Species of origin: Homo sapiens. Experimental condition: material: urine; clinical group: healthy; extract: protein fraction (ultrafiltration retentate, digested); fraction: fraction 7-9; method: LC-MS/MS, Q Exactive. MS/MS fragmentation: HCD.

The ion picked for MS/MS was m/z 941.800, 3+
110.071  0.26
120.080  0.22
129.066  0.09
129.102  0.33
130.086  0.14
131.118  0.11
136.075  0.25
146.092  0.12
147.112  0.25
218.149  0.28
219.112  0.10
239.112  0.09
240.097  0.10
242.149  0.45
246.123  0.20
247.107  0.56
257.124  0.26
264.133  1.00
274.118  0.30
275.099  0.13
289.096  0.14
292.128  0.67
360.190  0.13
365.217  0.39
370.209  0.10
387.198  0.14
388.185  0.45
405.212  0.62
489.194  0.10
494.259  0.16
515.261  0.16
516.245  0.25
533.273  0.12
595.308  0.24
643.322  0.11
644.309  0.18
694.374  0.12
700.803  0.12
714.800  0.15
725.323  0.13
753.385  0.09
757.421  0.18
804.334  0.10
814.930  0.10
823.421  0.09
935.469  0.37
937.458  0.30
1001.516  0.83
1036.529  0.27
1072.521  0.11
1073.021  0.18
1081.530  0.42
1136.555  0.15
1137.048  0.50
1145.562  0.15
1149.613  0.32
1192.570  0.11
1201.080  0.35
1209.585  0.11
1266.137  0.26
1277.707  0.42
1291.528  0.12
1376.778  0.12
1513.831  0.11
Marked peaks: 147.112 = y1 +K; 218.149 = y2 +A; 365.217 = y3 +F; 494.259 = y4 +E; 595.308 = y5 +T; 694.374 = y6 +V; 823.421 = y7 +E; 937.458 = y8 +N; 1036.529 = y9 +V; 1149.613 = y10 +L; 1277.707 = y11 +K; 1376.778 = y12 +V; 1513.831 = y13 +H; 757.421 = y13²⁺; 814.930 = y14²⁺ +D; 1001.516 = y17²⁺ +PFE; 1081.530 = y18²⁺ +C[Carbamidomethyl]; 1145.562 = y19²⁺ +Q; 1209.585 = y20²⁺ +Q; 1266.137 = y21²⁺ +L; 292.128 = b2 +QY; 405.212 = b3 +L; 533.273 = b4 +Q; 129.102 = y1-H2O; 130.086 = y1-NH3; 1072.521 = y18-H2O²⁺; 1073.021 = y18-NH3²⁺; 1136.555 = y19-H2O²⁺; 1137.048 = y19-NH3²⁺; 1201.080 = y20-NH3²⁺; 274.118 = b2-H2O; 275.099 = b2-NH3; 387.198 = b3-H2O; 388.185 = b3-NH3; 515.261 = b4-H2O; 516.245 = b4-NH3; 643.322 = b5-H2O; 644.309 = b5-NH3; 804.334 = b6-NH3; 1291.528 = b10-H2O; 714.800 = b11-H2O²⁺; 264.133 = a2; 219.112 = FA internal; 242.149 = LQ internal; 257.124 = QQ internal; 289.096 = QC[Carbamidomethyl] internal; 370.209 = LQQ internal; 489.194 = PFED internal; 725.323 = PFEDHV internal; 110.071 = imm(H); 120.080 = imm(F); 136.075 = imm(Y)
Putative peptide: QYLQQC[Carbamidomethyl]PFEDHVKLVNEVTEFAK with an M+1 precursor (confidence 90%)
Protein's organism: Homo sapiens; Measured neutral mass: 2822.378 Da (M+1 peak)